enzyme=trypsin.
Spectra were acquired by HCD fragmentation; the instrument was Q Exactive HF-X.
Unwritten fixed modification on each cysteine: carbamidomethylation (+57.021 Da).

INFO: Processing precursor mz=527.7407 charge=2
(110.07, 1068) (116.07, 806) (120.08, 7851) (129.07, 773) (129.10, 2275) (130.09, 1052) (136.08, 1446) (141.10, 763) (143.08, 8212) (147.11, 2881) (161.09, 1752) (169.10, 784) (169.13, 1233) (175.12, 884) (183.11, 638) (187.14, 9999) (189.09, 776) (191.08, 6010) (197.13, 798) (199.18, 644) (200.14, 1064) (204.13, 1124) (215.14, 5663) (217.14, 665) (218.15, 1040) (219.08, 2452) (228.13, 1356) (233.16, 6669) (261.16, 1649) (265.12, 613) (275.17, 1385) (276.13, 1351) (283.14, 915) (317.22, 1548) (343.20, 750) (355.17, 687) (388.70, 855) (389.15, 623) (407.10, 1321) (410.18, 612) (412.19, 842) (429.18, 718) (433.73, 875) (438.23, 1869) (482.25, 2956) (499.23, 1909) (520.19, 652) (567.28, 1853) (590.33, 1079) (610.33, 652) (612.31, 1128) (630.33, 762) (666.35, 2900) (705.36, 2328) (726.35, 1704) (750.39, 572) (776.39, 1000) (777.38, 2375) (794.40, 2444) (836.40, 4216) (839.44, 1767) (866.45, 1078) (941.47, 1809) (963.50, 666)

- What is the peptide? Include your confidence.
  SMMDCIVAK, very high, 99%

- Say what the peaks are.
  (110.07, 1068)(n/a) (116.07, 806)(n/a) (120.08, 7851)(n/a) (129.07, 773)(n/a) (129.10, 2275)(y1-18) (130.09, 1052)(y1-17) (136.08, 1446)(n/a) (141.10, 763)(n/a) (143.08, 8212)(n/a) (147.11, 2881)(y1) (161.09, 1752)(n/a) (169.10, 784)(n/a) (169.13, 1233)(n/a) (175.12, 884)(n/a) (183.11, 638)(n/a) (187.14, 9999)(n/a) (189.09, 776)(n/a) (191.08, 6010)(a2) (197.13, 798)(n/a) (199.18, 644)(n/a) (200.14, 1064)(y2-18) (204.13, 1124)(n/a) (215.14, 5663)(n/a) (217.14, 665)(n/a) (218.15, 1040)(y2) (219.08, 2452)(b2) (228.13, 1356)(n/a) (233.16, 6669)(n/a) (261.16, 1649)(n/a) (265.12, 613)(n/a) (275.17, 1385)(n/a) (276.13, 1351)(n/a) (283.14, 915)(n/a) (317.22, 1548)(y3) (343.20, 750)(n/a) (355.17, 687)(n/a) (388.70, 855)(n/a) (389.15, 623)(n/a) (407.10, 1321)(n/a) (410.18, 612)(n/a) (412.19, 842)(n/a) (429.18, 718)(n/a) (433.73, 875)(n/a) (438.23, 1869)(n/a) (482.25, 2956)(n/a) (499.23, 1909)(n/a) (520.19, 652)(n/a) (567.28, 1853)(n/a) (590.33, 1079)(y5) (610.33, 652)(n/a) (612.31, 1128)(n/a) (630.33, 762)(n/a) (666.35, 2900)(n/a) (705.36, 2328)(y6) (726.35, 1704)(n/a) (750.39, 572)(n/a) (776.39, 1000)(n/a) (777.38, 2375)(n/a) (794.40, 2444)(n/a) (836.40, 4216)(y7) (839.44, 1767)(n/a) (866.45, 1078)(n/a) (941.47, 1809)(n/a) (963.50, 666)(n/a)
Likely also present: IFQVEYAGK, 2+, precursor 527.78. Ions: 204.13: y2; 261.16: b2; 275.17: y3; 438.23: y4; 567.28: y5; 666.35: y6; 794.40: y7; 941.47: y8